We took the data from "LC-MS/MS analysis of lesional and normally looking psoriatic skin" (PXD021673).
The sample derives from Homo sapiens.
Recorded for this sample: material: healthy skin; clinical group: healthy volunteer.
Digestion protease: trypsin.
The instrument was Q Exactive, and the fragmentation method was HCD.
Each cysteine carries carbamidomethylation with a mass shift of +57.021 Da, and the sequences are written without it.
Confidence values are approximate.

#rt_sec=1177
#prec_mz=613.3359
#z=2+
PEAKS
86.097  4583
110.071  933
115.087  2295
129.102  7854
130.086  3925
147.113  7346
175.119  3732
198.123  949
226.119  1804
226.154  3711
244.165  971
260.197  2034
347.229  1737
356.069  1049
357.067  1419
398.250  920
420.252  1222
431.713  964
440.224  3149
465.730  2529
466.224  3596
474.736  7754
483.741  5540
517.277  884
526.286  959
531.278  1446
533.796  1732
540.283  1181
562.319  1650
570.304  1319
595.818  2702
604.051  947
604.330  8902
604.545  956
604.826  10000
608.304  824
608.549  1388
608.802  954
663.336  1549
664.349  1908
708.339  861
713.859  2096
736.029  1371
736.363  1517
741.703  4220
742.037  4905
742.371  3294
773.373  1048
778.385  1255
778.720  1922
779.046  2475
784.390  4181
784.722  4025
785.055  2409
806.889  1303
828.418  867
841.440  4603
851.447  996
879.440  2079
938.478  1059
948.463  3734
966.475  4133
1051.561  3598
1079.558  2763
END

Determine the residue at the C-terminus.
Lysine, i.e. K.

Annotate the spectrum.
[(86.097, "Imm-L/I"), (110.071, "Imm-H"), (129.102, "y1-H2O+"), (130.086, "y1-NH3+"), (147.113, "y1+"), (260.197, "y2+"), (347.229, "y3+"), (398.250, "b3+"), (431.713, "b8-NH3++"), (440.224, "b8++"), (474.736, "b9-H2O++"), (483.741, "b9++"), (531.278, "b10-H2O++"), (540.283, "b10++"), (562.319, "y6+"), (604.330, "precursor-H2O++"), (604.826, "precursor-NH3++"), (664.349, "b5+"), (828.418, "y8+"), (851.447, "a8+"), (879.440, "b8+"), (938.478, "a9+"), (948.463, "b9-H2O+"), (966.475, "b9+"), (1051.561, "a10+"), (1079.558, "b10+")]

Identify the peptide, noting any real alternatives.
QIRHESGASIK 0.99

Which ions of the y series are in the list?
y1, y2, y3, y6 and y8.